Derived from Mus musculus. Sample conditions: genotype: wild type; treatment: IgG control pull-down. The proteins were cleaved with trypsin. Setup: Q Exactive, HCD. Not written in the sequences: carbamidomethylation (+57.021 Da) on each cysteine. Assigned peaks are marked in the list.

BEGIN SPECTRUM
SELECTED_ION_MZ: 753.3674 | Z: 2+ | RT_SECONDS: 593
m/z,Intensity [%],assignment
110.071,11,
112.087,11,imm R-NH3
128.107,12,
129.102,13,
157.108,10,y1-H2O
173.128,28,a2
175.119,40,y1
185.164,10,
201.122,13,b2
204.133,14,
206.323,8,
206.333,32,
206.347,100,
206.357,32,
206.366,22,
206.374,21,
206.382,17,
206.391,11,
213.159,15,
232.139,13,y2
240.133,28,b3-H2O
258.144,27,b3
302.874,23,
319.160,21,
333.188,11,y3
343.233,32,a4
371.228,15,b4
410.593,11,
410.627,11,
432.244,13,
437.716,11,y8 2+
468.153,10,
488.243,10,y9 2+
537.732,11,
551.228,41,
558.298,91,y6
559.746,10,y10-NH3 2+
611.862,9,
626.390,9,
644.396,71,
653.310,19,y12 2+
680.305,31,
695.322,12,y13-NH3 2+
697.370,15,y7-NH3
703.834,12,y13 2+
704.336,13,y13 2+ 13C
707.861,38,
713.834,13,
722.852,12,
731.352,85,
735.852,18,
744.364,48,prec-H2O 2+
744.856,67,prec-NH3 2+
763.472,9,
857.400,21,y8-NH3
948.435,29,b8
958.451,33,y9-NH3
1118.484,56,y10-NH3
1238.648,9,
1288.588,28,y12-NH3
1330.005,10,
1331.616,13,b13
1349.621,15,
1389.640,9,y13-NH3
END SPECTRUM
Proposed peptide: VTGLCTCRPGATGR (confidence 0.99)
Mods: only the fixed ones
Chemical formula: C59H104N22O20S2
Mass error: -2.4 ppm
Bonds covered: 10 of 13
Protein match: Laminin subunit alpha-2 (Lama2, Q60675)
Location: 1538-1551
Species: Mus musculus
Residues whose order the peaks leave open: C7-R8, P9-A11